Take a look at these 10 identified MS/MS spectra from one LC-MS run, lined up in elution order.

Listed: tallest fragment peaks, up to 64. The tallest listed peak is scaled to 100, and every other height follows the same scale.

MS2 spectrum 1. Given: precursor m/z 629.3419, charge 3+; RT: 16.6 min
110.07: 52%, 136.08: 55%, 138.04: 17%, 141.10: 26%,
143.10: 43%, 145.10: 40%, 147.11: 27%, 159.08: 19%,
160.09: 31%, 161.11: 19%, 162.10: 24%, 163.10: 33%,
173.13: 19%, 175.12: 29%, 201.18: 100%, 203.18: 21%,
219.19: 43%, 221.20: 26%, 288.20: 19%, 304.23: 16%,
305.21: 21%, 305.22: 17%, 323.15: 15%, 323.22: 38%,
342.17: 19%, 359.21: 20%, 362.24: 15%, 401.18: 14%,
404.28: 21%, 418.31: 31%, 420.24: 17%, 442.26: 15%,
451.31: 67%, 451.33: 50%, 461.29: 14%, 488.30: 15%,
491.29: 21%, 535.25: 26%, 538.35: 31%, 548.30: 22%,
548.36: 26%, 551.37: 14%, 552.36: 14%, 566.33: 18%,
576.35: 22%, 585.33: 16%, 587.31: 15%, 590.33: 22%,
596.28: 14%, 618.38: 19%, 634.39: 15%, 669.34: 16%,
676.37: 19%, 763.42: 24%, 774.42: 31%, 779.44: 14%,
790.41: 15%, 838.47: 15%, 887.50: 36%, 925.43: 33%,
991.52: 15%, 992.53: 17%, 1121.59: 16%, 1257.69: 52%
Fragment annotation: 175.12: y1 +R, 288.20: y2 +L, 774.42: y7, 887.50: y8 +L, 442.26: b1 +(itraq8)-H, 110.07: imm. H
Match: (itraq8)-HLGC(cam)GAVLVSGNELR, 90%
Formula: C73[13C]7H136N25[15N]O24S | Calculated mass: 1885.0147 Da | Backbone bonds with an ion: 5 of 14 | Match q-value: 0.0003

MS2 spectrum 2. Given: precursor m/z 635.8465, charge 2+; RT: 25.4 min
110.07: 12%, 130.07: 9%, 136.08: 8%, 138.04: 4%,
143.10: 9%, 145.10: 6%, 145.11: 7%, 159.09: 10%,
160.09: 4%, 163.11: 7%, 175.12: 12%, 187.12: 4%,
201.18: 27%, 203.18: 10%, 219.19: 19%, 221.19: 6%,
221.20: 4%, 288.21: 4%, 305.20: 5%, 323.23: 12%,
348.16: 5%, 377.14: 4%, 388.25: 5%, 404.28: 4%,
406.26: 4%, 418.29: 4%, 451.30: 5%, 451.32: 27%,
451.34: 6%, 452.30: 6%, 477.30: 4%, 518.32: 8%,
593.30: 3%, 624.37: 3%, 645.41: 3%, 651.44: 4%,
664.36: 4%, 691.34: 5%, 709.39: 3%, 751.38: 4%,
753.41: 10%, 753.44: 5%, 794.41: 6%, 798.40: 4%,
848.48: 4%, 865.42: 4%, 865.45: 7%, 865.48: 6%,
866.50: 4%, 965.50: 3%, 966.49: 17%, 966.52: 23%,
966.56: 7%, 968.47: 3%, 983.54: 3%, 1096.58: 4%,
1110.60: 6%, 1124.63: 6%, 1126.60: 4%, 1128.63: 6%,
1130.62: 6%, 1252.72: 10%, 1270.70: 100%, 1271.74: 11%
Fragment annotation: 175.12: y1 +R, 288.21: y2 +I, 518.32: y4 +MV, 794.41: y6 +FE, 865.45: y7 +A, 406.26: b1 +(itraq8)-T, 477.30: b2 +A, 624.37: b3 +F, 753.41: b4 +E, 965.50: b6-H2O, 1270.70: prec
Match: (itraq8)-TAFEMVIR, 90%
Formula: C50[13C]7H95N14[15N]O15S | Calculated mass: 1269.7058 Da | Backbone bonds with an ion: 6 of 7 | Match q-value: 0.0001 | Source protein: Ras-related protein (Ahy_A04g017058, A0A445D9R3)

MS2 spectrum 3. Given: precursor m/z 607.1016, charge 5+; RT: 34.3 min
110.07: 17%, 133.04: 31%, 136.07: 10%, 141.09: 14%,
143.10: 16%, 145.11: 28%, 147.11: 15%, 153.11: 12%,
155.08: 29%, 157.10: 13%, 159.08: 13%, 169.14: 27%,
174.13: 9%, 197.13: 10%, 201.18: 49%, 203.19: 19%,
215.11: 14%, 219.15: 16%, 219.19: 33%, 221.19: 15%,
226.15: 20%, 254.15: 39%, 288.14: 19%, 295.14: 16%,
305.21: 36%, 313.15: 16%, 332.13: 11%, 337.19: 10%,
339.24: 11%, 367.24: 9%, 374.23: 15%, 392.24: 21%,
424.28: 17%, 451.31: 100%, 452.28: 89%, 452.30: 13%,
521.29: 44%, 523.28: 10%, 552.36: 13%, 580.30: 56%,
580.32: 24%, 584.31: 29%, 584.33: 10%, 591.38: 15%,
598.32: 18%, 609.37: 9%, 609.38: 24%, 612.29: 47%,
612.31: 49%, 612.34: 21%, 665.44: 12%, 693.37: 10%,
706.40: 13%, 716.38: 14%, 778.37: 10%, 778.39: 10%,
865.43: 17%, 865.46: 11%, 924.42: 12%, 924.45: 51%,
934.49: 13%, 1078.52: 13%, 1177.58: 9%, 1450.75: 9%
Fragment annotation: 451.31: y1 +K(itraq8), 552.36: y2 +T, 609.38: y3 +G, 452.28: b1 +(itraq8)-F, 612.31: b2 +C(cam), 924.45: b5 +PSQ, 1078.52: b7 +PG, 1177.58: b8 +V, 591.38: y3-H2O, 706.40: y4-H2O, 778.39: b4-H2O, 424.28: a1, 584.31: a2, 254.15: int(PGV), 133.04: imm. C(cam), 305.21: intact tag
Match: (itraq8)-FC(cam)PSQPGVIC(cam)APVGTFVDADGTK(itraq8), 90%
Formula: C120[13C]14H211N33[15N]2O40S2 | Calculated mass: 3030.5404 Da | Backbone bonds with an ion: 8 of 22 | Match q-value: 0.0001 | Source protein: Uncharacterized protein (Ahy_B05g074348, A0A444YYM3)

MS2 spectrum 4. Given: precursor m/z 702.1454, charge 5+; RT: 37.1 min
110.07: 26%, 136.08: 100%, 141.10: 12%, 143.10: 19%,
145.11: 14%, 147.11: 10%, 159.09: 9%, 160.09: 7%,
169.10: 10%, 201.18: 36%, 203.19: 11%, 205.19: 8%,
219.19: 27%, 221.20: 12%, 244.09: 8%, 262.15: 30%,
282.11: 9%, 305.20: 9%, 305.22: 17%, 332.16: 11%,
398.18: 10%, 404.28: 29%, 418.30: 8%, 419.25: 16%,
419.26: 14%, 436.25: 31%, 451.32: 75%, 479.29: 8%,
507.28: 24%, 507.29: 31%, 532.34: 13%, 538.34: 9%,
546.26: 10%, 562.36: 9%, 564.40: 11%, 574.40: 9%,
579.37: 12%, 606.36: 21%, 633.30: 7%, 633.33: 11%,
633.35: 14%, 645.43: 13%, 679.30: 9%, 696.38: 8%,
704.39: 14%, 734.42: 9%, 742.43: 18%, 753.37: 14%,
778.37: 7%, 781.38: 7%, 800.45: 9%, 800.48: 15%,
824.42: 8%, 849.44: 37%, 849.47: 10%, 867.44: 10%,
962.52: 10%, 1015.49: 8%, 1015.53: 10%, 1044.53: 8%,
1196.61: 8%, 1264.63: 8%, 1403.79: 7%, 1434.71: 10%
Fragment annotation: 451.32: y1 +K(itraq8), 579.37: y2 +Q, 742.43: y3 +Y, 962.52: y5 +GY, 436.25: b1 +(itraq8)-M, 507.29: b2 +A, 606.36: b3 +V, 734.42: b4 +Q, 849.44: b5 +D, 1196.61: b8 +PSY, 562.36: y2-NH3, 1015.53: b7-H2O, 479.29: a2, 332.16: int(YPA), 679.30: int(PSYPAY), 136.08: imm. Y
Match: (itraq8)-MAVQDPSYPAYVDSSVIMGQTGYYQK(itraq8), 90%
Formula: C143[13C]14H240N36[15N]2O48S2 | Calculated mass: 3505.7359 Da | Backbone bonds with an ion: 10 of 25 | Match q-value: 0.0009

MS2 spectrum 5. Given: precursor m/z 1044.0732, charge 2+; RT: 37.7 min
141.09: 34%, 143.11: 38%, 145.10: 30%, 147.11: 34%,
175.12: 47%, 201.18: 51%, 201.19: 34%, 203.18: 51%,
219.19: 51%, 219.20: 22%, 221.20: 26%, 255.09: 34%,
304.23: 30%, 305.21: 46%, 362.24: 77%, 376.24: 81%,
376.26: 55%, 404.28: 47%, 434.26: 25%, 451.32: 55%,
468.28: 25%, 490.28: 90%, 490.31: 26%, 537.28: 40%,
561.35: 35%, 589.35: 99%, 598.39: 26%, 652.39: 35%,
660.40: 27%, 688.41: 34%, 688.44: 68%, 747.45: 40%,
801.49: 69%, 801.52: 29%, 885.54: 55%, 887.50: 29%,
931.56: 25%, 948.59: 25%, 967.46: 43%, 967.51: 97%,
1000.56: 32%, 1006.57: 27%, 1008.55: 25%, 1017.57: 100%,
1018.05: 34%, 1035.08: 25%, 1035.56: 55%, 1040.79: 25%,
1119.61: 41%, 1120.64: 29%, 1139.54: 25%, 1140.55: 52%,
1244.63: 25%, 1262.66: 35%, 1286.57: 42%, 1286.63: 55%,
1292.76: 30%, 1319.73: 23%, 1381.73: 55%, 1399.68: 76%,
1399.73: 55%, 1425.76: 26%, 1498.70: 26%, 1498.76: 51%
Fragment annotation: 175.12: y1 +R, 537.28: y4 +QSF, 967.51: y8, 1139.54: y10 +GD, 1286.63: y11 +F, 1399.68: y12 +L, 1498.76: y13 +V, 362.24: b1 +(itraq8)-G, 589.35: b3 +QV, 688.44: b4 +V, 801.52: b5 +L, 948.59: b6 +F, 1120.64: b8 +GD, 931.56: b6-NH3, 1035.08: prec-H2O++, 1035.56: prec-NH3++
Match: (itraq8)-GQVVLFGDSITEQSFR, 90%
Formula: C86[13C]7H147N24[15N]O29 | Calculated mass: 2086.1002 Da | Backbone bonds with an ion: 8 of 15 | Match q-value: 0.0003 | Source protein: SGNH hydrolase-type esterase domain-containing protein (Ahy_A01g001982, A0A445EQ54)

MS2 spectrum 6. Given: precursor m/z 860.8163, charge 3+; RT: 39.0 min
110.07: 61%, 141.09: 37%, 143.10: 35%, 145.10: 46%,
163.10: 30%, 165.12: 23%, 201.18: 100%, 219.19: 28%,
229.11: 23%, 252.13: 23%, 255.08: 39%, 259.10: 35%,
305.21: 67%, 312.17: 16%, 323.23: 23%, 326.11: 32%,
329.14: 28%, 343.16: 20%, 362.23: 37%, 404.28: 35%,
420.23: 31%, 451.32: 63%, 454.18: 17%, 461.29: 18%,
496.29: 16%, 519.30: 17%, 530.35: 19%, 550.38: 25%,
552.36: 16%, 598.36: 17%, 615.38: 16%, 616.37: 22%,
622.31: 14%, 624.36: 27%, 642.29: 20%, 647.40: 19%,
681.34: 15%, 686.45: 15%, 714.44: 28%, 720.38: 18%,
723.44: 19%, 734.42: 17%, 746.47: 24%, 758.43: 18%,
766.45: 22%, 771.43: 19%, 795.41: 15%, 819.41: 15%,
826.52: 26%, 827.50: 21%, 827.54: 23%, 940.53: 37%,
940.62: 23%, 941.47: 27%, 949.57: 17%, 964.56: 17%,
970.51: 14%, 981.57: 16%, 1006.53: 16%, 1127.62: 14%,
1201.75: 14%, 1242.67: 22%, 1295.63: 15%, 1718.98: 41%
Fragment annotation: 451.32: y1 +K(itraq8), 550.38: y2 +V, 1242.67: y8, 362.23: b1 +(itraq8)-G, 615.38: b4 +PVG, 714.44: b5 +V, 827.54: b6 +I, 940.62: b7 +L, 530.35: a3, 686.45: a5, 110.07: imm. H, 305.21: intact tag
Match: (itraq8)-GPVGVILFNHSDVDFEVK(itraq8), 90%
Formula: C105[13C]14H186N28[15N]2O33 | Calculated mass: 2579.4209 Da | Backbone bonds with an ion: 8 of 17 | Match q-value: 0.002

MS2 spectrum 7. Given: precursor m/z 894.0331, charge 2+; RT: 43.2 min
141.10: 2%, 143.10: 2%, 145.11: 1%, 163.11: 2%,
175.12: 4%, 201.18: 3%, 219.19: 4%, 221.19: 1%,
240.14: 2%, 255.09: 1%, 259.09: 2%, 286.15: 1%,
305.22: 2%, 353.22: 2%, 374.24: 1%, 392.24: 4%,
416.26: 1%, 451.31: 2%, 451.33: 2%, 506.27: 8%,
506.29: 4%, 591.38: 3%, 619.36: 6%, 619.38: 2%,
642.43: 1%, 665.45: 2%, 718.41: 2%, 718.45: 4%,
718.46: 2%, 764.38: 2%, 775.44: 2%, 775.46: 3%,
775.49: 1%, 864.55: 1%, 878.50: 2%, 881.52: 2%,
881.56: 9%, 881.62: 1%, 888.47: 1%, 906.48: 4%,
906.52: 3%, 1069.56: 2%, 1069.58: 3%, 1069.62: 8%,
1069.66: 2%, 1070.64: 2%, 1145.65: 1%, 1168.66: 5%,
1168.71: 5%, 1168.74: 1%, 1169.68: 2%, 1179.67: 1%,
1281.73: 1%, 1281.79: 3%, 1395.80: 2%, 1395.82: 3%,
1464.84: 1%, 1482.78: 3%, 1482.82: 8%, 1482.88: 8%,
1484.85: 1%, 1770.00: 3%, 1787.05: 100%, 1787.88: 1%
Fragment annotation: 175.12: y1 +R, 416.26: y3 +LQ, 642.43: y5 +LL, 881.56: y8 +PAA, 1069.62: y10 +GM, 1168.71: y11 +V, 1281.79: y12 +I, 1395.82: y13 +N, 392.24: b1 +(itraq8)-S, 506.29: b2 +N, 619.36: b3 +I, 718.45: b4 +V, 775.46: b5 +G, 1145.65: b9, 286.15: y2-NH3, 864.55: y8-NH3, 591.38: a3, 1787.05: prec, 240.14: int(PAA), 353.22: int(PAAL)
Match: (itraq8)-SNIVGMPAALLLQR, 99%
Formula: C72[13C]7H139N22[15N]O21S | Calculated mass: 1786.0442 Da | Backbone bonds with an ion: 9 of 13 | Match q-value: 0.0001

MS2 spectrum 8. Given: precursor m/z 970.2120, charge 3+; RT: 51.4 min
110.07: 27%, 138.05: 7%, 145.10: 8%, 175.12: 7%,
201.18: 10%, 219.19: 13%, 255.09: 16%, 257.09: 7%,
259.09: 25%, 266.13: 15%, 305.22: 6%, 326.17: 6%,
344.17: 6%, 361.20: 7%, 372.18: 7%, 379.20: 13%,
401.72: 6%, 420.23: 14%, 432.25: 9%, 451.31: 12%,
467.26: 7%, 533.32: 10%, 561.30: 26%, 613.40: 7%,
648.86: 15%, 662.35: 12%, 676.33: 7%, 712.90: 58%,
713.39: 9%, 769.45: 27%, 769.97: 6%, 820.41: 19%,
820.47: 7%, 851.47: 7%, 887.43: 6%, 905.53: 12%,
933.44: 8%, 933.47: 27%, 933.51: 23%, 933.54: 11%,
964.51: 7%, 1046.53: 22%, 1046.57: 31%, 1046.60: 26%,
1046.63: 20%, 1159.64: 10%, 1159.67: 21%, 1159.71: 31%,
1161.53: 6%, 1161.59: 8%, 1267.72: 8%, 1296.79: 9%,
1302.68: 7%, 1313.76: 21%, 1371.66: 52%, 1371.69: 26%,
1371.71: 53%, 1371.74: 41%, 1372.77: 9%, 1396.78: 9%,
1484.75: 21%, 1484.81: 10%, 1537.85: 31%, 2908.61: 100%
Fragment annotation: 175.12: y1 +R, 432.25: y4 +VSA, 561.30: y5 +E, 676.33: y6 +D, 933.47: y9 +GTV, 1046.53: y10 +I, 1161.59: y11 +D, 1371.71: y13 +PI, 1484.81: y14 +L, 420.23: b1 +(itraq8)-D, 533.32: b2 +L, 933.51: b6, 1046.60: b7 +L, 1159.67: b8 +L, 712.90: b10++ +HQ, 769.45: b11++ +L, 379.20: y7-H2O++, 905.53: a6, 964.51: prec-NH3+++, 326.17: int(PID), 110.07: imm. H
Match: (itraq8)-DLETGLLLHQLPIDIGTVDEVSAR, 99%
Formula: C121[13C]7H214N33[15N]O42 | Calculated mass: 2907.5860 Da | Backbone bonds with an ion: 14 of 23 | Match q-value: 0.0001

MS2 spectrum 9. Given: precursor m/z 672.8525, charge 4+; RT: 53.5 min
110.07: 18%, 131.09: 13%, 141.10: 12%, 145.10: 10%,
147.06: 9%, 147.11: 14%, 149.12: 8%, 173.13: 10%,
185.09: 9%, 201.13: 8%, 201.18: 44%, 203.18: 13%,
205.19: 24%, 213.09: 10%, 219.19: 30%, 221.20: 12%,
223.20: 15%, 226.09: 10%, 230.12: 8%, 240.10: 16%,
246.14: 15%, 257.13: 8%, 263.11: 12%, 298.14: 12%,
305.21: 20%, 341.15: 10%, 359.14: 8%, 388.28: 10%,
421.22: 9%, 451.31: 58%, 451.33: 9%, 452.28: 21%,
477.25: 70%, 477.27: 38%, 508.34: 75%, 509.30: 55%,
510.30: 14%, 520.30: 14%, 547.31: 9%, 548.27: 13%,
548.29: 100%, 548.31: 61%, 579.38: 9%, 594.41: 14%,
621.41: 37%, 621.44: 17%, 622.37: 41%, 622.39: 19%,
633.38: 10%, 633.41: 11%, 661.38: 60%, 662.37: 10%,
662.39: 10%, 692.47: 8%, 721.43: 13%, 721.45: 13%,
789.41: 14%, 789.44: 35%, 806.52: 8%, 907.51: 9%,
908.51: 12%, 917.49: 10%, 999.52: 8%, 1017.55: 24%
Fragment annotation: 451.31: y1 +K(itraq8), 508.34: y2 +G, 621.41: y3 +L, 692.47: y4 +A, 477.25: b2 +(itraq8)-GD, 548.29: b3 +A, 661.38: b4 +I, 789.44: b5 +Q, 917.49: b6 +Q, 520.30: a3, 305.21: intact tag
Match: (itraq8)-GDAIQQTSSVFDSLENALGK(itraq8), 90%
Formula: C102[13C]14H190N30[15N]2O40 | Calculated mass: 2687.4227 Da | Backbone bonds with an ion: 9 of 19 | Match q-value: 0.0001 | Source protein: glutathione transferase (Ahy_A02g008025, A0A445EE69)

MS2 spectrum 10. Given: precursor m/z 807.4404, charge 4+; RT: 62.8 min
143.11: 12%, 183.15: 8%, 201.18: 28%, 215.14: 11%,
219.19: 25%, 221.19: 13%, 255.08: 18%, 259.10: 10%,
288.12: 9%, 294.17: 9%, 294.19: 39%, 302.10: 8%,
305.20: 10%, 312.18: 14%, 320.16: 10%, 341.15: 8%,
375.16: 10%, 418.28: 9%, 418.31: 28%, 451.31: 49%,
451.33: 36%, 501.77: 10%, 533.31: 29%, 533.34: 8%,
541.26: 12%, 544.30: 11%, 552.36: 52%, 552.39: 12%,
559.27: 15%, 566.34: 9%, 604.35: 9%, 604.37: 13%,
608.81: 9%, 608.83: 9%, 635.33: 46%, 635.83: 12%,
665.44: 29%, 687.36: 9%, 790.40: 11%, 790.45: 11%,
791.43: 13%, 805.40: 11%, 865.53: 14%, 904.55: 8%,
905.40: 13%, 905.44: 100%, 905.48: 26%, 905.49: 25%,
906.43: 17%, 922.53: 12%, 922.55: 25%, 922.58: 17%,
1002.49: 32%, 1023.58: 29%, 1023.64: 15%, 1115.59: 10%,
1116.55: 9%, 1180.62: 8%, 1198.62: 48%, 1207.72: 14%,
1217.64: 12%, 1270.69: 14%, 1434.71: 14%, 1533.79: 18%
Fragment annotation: 451.31: y1 +K(itraq8), 552.36: y2 +T, 665.44: y3 +L, 865.53: y5 +AE, 922.55: y6 +G, 1023.58: y7 +T, 1207.72: y9 +AL, 604.37: y9++, 791.43: y13++, 904.55: y6-H2O, 1198.62: b9-NH3
Match: (itraq8)-LNAGEDPITAFVLSSEAALTGAELTK(itraq8), 90%
Formula: C129[13C]14H236N34[15N]2O47 | Calculated mass: 3225.7594 Da | Backbone bonds with an ion: 8 of 25 | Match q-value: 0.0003

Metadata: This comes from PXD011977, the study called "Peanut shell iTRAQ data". The sample comes from Arachis hypogaea. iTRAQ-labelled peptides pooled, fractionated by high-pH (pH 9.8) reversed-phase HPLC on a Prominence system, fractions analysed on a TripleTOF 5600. Digested with trypsin. Mass spectrometer: TripleTOF 5600.